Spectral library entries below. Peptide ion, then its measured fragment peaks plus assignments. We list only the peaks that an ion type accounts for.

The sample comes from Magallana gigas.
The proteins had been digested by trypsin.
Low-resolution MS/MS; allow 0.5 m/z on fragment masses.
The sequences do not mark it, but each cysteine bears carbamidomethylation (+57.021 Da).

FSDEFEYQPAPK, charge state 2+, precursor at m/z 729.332
<peaks>
244.18 <9> [y(2)]
412.32 <18> [y(4)]
479.22 <7> [b(4)]
523.29 <8> [y(5)-NH3]
540.32 <9> [y(5)]
598.38 <11> [a(5)]
608.33 <7> [b(5)-H2O]
626.27 <10> [b(5)]
703.42 <22> [y(6)]
719.99 <100> [parent-H2O²⁺]
755.22 <11> [b(6)]
832.47 <27> [y(7)]
833.58 <11> [y(7) 13C]
918.39 <12> [b(7)]
979.48 <30> [y(8)]
980.43 <8> [y(8) 13C]
1028.52 <7> [b(8)-H2O]
1046.38 <19> [b(8)]
1047.41 <10> [b(8) 13C]
1214.50 <10> [b(10)]
1223.51 <9> [y(10)]
</peaks>
How sure: 99%

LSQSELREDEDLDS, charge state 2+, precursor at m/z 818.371
<peaks>
399.31 <4> [b(4)-NH3]
651.98 <34> [b(11)²⁺]
708.44 <29> [b(12)²⁺]
718.41 <6> [y(12)²⁺]
761.83 <11> [y(13)²⁺]
766.01 <100> [b(13)²⁺]
786.53 <3> [a(7)]
943.39 <5> [b(8)]
978.39 <5> [y(8)]
1058.41 <7> [b(9)]
1059.44 <4> [b(9) 13C]
1073.53 <14> [y(9)-H2O]
1091.40 <5> [y(9)]
1187.51 <9> [b(10)]
1188.53 <5> [b(10) 13C]
1302.53 <10> [b(11)]
1303.50 <6> [b(11) 13C]
1415.64 <6> [b(12)]
1416.64 <3> [b(12) 13C]
</peaks>
How sure: 99%

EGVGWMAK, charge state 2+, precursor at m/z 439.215
<peaks>
147.13 <7> [y(1)]
218.21 <7> [y(2)]
286.23 <8> [b(3)]
325.28 <5> [b(4)-H2O]
346.36 <9> [y(6)²⁺]
349.32 <54> [y(3)]
350.32 <7> [y(3) 13C]
430.37 <100> [parent-H2O²⁺]
511.25 <53> [b(5)-H2O]
512.26 <10> [b(5)-H2O 13C]
535.27 <9> [y(4)]
536.43 <3> [y(4) 13C]
592.33 <22> [y(5)]
642.32 <12> [b(6)-H2O]
643.25 <4> [b(6)-H2O 13C]
691.46 <2> [y(6)]
713.37 <16> [b(7)-H2O]
714.35 <5> [b(7)-H2O 13C]
</peaks>
How sure: 99%

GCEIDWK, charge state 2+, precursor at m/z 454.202
<peaks>
147.21 <7> [y(1)]
218.15 <23> [b(2)]
333.33 <61> [y(2)]
347.31 <25> [b(3)]
445.38 <100> [parent-H2O²⁺]
448.33 <10> [y(3)]
561.34 <38> [y(4)]
575.46 <62> [b(5)]
576.32 <17> [b(5) 13C]
690.37 <97> [y(5)]
691.37 <13> [y(5) 13C]
761.35 <12> [b(6)]
</peaks>
How sure: 98%

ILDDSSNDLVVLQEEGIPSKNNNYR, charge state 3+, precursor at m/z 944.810
<peaks>
775.10 <5> [y(13)²⁺]
831.68 <12> [y(14)²⁺]
881.16 <23> [y(15)²⁺]
895.52 <4> [y(7)]
907.37 <12> [y(24)³⁺]
930.40 <11> [y(16)²⁺]
987.22 <9> [y(17)²⁺]
992.61 <4> [y(8)]
1144.93 <9> [y(20)²⁺]
1171.76 <3> [b(11)]
1188.80 <28> [y(21)²⁺]
1246.35 <18> [y(22)²⁺]
1294.81 <10> [y(23)-H2O²⁺]
1303.86 <100> [y(23)²⁺]
1360.29 <5> [y(24)²⁺]
</peaks>
How sure: 90%

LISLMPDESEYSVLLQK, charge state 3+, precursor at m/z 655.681
<peaks>
227.19 <8> [b(2)]
425.86 <16> [y(7)²⁺]
427.22 <10> [b(4)]
490.36 <9> [y(8)²⁺]
501.23 <33> [y(4)]
530.29 <13> [a(5)]
540.25 <22> [b(5)-H2O]
541.35 <9> [b(5)-H2O 13C]
558.29 <40> [b(5) or b(10)²⁺]
598.56 <8> [y(10)²⁺]
600.38 <20> [y(5)]
601.40 <10> [y(5) 13C]
637.34 <35> [b(6)-H2O]
687.36 <36> [y(6)]
688.43 <10> [y(6) 13C]
704.51 <87> [y(12)²⁺]
724.07 <41> [b(13)-H2O²⁺]
770.01 <23> [y(13)²⁺]
789.54 <38> [b(14)²⁺]
826.54 <12> [y(14)²⁺]
845.77 <17> [b(15)²⁺]
850.43 <31> [y(7)]
851.54 <15> [y(7) 13C]
870.12 <100> [y(15)²⁺]
1115.42 <16> [b(10)]
1116.45 <10> [b(10) 13C]
</peaks>
How sure: 99%